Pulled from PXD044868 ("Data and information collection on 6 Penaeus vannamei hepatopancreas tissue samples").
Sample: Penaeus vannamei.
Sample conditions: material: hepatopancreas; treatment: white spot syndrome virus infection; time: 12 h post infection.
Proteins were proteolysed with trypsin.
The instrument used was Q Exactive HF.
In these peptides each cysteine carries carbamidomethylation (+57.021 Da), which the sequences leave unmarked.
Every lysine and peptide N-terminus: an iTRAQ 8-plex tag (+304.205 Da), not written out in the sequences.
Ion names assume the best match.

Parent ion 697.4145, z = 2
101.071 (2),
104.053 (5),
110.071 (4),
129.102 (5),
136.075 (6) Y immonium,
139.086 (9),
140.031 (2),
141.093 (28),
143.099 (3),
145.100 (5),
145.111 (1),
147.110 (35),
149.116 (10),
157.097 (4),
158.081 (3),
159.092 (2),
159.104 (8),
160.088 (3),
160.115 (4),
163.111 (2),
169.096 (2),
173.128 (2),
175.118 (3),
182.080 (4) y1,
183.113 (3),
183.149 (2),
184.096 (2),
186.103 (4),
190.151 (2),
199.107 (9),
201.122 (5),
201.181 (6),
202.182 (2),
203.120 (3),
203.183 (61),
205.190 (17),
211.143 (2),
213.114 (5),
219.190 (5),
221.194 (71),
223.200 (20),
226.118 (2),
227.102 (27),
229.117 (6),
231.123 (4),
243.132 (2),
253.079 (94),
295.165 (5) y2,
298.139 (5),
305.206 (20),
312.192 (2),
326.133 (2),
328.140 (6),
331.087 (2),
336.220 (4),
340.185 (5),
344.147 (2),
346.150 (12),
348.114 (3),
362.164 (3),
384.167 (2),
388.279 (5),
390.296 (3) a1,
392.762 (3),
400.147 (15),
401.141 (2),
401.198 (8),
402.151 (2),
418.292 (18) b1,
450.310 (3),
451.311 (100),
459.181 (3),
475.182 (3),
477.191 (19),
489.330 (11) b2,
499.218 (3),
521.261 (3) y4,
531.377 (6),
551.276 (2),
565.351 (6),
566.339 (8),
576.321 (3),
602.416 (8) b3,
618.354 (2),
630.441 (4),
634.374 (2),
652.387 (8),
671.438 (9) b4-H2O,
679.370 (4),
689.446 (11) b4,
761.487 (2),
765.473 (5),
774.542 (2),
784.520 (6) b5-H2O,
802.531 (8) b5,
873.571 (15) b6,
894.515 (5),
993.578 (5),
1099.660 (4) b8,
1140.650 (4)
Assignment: LAISIAPEIY
Confidence: 90%
Competing matches: n/a
Modified residues: only the fixed ones
Elemental formula: C59[13C]7H108N13[15N]O18
Error: -1.9 ppm
Bonds covered: 8 of 9
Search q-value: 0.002
Source protein: DNA replication licensing factor MCM7 (MCM7, A0A3R7QWK7)
Location: 338-347
Observed mass: 1392.814 Da
Order not fixed by the main ion series: P7-E8